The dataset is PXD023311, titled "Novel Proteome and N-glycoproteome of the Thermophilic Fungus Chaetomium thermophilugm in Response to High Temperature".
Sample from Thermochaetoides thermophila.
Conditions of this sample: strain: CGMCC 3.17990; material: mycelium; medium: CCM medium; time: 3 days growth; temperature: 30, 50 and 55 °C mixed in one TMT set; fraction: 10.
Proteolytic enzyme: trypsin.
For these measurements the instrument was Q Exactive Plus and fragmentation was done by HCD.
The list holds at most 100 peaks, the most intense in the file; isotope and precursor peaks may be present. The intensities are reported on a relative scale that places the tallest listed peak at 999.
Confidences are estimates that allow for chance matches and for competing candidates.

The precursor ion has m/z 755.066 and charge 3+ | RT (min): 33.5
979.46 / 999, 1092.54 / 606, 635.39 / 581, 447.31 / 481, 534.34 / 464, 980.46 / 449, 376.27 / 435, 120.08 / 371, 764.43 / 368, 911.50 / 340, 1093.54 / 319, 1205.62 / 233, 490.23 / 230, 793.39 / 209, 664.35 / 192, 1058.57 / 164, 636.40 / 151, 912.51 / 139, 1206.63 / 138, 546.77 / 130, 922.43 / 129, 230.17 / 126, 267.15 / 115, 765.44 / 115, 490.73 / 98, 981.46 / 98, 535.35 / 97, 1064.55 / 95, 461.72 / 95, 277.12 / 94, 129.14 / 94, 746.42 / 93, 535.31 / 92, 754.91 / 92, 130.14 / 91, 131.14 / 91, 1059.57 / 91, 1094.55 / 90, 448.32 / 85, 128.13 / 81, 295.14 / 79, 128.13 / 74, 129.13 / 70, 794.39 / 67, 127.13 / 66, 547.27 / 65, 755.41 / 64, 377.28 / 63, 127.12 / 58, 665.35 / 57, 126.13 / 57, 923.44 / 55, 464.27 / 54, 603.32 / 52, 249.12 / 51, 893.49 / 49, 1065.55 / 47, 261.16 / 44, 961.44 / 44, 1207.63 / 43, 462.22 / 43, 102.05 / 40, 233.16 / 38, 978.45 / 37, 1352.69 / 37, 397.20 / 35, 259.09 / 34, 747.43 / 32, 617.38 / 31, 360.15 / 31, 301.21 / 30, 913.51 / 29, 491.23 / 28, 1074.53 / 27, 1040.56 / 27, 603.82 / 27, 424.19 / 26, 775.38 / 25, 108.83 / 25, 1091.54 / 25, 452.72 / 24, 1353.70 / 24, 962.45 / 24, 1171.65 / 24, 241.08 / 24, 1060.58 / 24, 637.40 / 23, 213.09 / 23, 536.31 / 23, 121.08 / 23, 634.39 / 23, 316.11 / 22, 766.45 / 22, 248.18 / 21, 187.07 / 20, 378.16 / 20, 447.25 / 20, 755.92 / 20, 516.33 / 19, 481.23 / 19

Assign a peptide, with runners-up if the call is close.
[TMT6plex]-AYAEEEGLLFFETSAK[TMT6plex] [0.99]

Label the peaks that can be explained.
979.46 b7, 1092.54 b8, 635.39 y4, 447.31 y2, 534.34 y3, 980.46 b7 isotope, 376.27 y1, 120.08 imm. F, 764.43 y5, 911.50 y6, 1093.54 b8 isotope, 1205.62 b9, 793.39 b5, 664.35 b4, 1058.57 y7, 636.40 y4 isotope, 912.51 y6 isotope, 1206.63 b9 isotope, 922.43 b6, 230.17 tag ion, 267.15 internal FF-CO, 765.44 y5 isotope, 981.46 b7 2nd isotope, 535.35 y3 isotope, 1064.55 a8, 277.12 internal FE, 129.14 reporter ion, 746.42 y5-H2O, 535.31 b3, 130.14 reporter ion, 131.14 reporter ion, 1059.57 y7 isotope, 1094.55 b8 2nd isotope, 448.32 y2 isotope, 128.13 reporter ion, 295.14 internal FF, 128.13 reporter ion, 129.13 reporter ion, 794.39 b5 isotope, 127.13 reporter ion, 377.28 y1 isotope, 127.12 reporter ion, 665.35 b4 isotope, 126.13 reporter ion, 923.44 b6 isotope, 464.27 b2, 249.12 internal FE-CO, 893.49 y6-H2O, 1065.55 a8 isotope, 261.16 internal LF, 961.44 b7-H2O, 1207.63 b9 2nd isotope, 102.05 imm. E, 233.16 internal LF-CO, 1352.69 b10, 259.09 internal EE, 747.43 y5-H2O isotope, 617.38 y4-H2O, 360.15 internal FET-H2O, 301.21 b1, 913.51 y6 2nd isotope, 1074.53 b8-H2O, 1040.56 y7-H2O, 424.19 internal FFE, 775.38 b5-H2O, 1353.70 b10 isotope, 962.45 b7-H2O isotope, 1171.65 y8, 241.08 internal EE-H2O, 1060.58 y7 2nd isotope, 637.40 y4 2nd isotope, 536.31 b3 isotope, 121.08 imm. F isotope, 316.11 internal EEG, 766.45 y5 2nd isotope, 187.07 internal EG, 378.16 internal FET, 447.25 y6-H2O 2+, 516.33 y3-H2O

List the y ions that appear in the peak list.
y1, y2, y3, y4, y5, y6, y7 and y8.

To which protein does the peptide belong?
Vacuolar protein sorting-associated protein 21-like protein (CTHT_0070620, G0SHN0, Chaetomium thermophilum), residues 171 to 186.